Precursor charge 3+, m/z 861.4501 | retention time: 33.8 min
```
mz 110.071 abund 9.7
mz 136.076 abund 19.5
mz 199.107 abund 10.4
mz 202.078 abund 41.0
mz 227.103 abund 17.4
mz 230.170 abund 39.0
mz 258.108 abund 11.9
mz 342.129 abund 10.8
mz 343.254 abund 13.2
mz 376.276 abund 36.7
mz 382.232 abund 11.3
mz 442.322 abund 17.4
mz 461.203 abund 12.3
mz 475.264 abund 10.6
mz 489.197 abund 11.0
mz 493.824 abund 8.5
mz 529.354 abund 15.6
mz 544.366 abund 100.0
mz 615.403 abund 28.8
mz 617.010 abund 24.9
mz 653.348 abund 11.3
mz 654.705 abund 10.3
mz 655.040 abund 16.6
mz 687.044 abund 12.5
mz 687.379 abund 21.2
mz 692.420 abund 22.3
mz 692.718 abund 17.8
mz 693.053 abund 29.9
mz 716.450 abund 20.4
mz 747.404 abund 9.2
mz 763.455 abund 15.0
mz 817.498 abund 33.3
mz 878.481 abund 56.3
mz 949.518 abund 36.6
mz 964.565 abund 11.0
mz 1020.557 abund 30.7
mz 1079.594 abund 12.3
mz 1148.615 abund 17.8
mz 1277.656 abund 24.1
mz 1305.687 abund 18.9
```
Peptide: (+229.16)-IVSYADAAQEPEN(+0.98)FTTAPAK(+229.16) (99%)
Modified residues: a TMT 6/10/11-plex tag on the N-terminus, deamidation on N13 and a TMT 6/10/11-plex tag on K20
Formula: C110[13C]8H182N24[15N]2O38
Precursor mass error: -1.3 ppm
Intensity explained: 73%
Cleavages seen: 17 of 19
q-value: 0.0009
Residues the ladder does not order: P11-E12, P18-A19
Matched peaks: 376.276 [y(1)] | 544.366 [y(3)] | 615.403 [y(4)] | 716.450 [y(5)] | 817.498 [y(6)] | 964.565 [y(7)] | 1079.594 [y(8)] | 1305.687 [y(10)] | 653.348 [y(10)(2+)] | 343.254 [b(1)] | 442.322 [b(2)] | 529.354 [b(3)] | 692.420 [b(4)] | 763.455 [b(5)] | 878.481 [b(6)] | 949.518 [b(7)] | 1020.557 [b(8)] | 1148.615 [b(9)] | 1277.656 [b(10)] | 199.107 [int EP-CO] | 227.103 [int EP] | 258.108 [int QE] | 342.129 [int PEN(+0.98)] | 489.197 [int PEN(+0.98)F] | 136.076 [imm. Y] | 230.170 [whole tag]

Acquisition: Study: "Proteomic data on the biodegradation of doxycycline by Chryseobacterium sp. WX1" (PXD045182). The analysed material came from Chryseobacterium sp. P567. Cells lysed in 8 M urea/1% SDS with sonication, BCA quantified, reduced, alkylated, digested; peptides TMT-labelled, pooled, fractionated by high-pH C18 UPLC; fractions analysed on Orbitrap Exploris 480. Sample details: strain: WX1; material: cells; time: 24 h; medium: doxycycline degradation medium. The digesting enzyme was trypsin. Data were collected with HCD fragmentation on Orbitrap Exploris 480.